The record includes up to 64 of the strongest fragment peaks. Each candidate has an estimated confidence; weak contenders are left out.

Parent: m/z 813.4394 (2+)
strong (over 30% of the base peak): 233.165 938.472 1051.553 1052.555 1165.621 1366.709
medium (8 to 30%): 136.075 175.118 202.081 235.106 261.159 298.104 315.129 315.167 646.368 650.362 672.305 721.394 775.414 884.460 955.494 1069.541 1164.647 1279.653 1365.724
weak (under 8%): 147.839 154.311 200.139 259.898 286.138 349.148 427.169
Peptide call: LFSNILYEWATIR
Match probability: 0.99
Intensity explained: 69%
Protein's organism: Saccharomyces cerevisiae
Observed mass: 1624.864 Da
Order not fixed by the main ion series: L1-F2, S3-N4, W9-I12
Peak identities: y8 iso1 at 1052.555 | y8 at 1051.553 | y7 at 938.472 | a2 at 233.165 | y1 at 175.118 | b2 at 261.159 | y11 at 1365.724 | int SNI at 315.167 | int SN at 202.081 | y5 at 646.368 | y6 at 775.414 | y9 at 1164.647 | int FS at 235.106 | Y immonium at 136.075 | int FSN at 349.148

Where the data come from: The sample was taken from Saccharomyces cerevisiae. The sample: method: Orbitrap Fusion Lumos, C-terminal FLAG tag dataset. Proteolysis was carried out with trypsin.